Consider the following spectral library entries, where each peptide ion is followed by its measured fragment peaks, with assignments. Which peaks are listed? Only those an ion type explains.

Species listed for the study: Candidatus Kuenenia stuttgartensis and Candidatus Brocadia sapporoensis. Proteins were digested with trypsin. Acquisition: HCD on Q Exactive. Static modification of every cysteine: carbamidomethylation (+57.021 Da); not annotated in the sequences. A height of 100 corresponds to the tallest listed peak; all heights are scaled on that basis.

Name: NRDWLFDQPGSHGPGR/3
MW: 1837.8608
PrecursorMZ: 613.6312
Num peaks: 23
155.08 12 internal-PG
175.12 29 y(1)
226.12 19 internal-QP
262.14 25 y(5)++
263.10 21 internal-FD
334.17 10 y(7)++
369.19 12 y(4)-NH3
382.69 43 y(8)++
386.18 11 b(3)
386.22 64 y(4)
437.72 17 y(9)-H2O++
438.21 40 y(9)-NH3++
523.28 28 y(5)
572.26 41 b(4)
610.31 17 y(6)
657.35 31 a(5)
667.33 37 y(7)
685.34 86 b(5)
764.38 100 y(8)
804.42 10 a(6)
832.41 23 b(6)
947.44 92 b(7)
1075.50 21 b(8)
How sure: almost certain

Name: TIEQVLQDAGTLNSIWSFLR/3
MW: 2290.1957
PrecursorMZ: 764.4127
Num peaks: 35
159.09 18 imm. W
173.13 9 internal-SI-CO
175.12 34 y(1)
187.14 100 a(2)
200.14 9 internal-QV-CO
201.12 7 internal-SI
215.14 38 b(2)
228.14 11 internal-QV
240.10 23 internal-EQ-H2O
242.15 7 internal-LQ
244.09 14 internal-QD
258.11 24 internal-EQ
271.18 7 y(2)-NH3
288.20 8 y(2)
297.16 9 internal-LNS-H2O
315.17 8 internal-LNS
339.17 18 internal-EQV-H2O
344.18 9 b(3)
357.18 20 internal-EQV
435.27 12 y(3)
472.24 17 b(4)
522.31 43 y(4)
553.30 11 b(5)-H2O
571.31 20 b(5)
666.39 7 b(6)-H2O
684.39 8 b(6)
691.36 7 y(5)-NH3
708.39 95 y(5)
821.47 26 y(6)
908.50 30 y(7)
1004.54 7 y(8)-H2O
1005.52 15 y(8)-NH3
1022.54 58 y(8)
1135.63 13 y(9)
1293.71 10 y(11)
How sure: almost certain

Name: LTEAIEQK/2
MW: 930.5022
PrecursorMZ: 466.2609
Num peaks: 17
84.05 5 imm. E-H2O
84.08 55 imm. K-NH3
86.10 100 imm. L/I
101.07 5 imm. Q
101.11 5 imm. K
102.06 6 imm. E
129.10 76 y(1)-H2O
130.09 8 y(1)-NH3
147.11 17 y(1)
187.14 25 a(2)
197.13 8 b(2)-H2O
215.14 12 b(2)
257.16 6 y(2)-H2O
258.15 9 y(2)-NH3
275.17 6 y(2)
386.20 8 y(3)-H2O
588.34 5 y(5)
How sure: almost certain